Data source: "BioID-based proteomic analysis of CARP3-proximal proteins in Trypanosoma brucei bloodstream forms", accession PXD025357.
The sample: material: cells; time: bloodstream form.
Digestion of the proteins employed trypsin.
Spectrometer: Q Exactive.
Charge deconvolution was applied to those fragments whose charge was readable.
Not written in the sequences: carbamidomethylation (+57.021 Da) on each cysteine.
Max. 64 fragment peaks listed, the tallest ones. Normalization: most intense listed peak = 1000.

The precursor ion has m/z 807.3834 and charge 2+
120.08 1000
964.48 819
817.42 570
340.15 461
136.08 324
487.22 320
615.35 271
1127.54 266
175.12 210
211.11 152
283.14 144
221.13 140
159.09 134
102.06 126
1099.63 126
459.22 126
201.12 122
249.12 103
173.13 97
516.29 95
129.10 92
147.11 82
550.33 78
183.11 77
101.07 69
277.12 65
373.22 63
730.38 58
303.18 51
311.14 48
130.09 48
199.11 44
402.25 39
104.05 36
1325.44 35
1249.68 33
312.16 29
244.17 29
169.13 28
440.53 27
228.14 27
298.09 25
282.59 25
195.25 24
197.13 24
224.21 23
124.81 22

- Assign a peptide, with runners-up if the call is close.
  (pyro)-QVEFYFSDVNVQR (prob. 99%)

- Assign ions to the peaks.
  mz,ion
175.12,y1
303.18,y2
402.25,y3
516.29,y4
615.35,y5
730.38,y6
817.42,y7
964.48,y8
1127.54,y9
211.11,b2
340.15,b3
487.22,b4
183.11,a2
312.16,a3
459.22,a4
228.14,int VQ
249.12,int EF-CO
277.12,int EF
283.14,int FY-CO
311.14,int FY
101.07,imm. Q
102.06,imm. E
120.08,imm. F
136.08,imm. Y

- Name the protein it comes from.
  La protein (Tb10.70.5360, Q38C07), residues 14 to 26.

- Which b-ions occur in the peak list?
  b2, b3 and b4.

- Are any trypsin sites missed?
  It has none.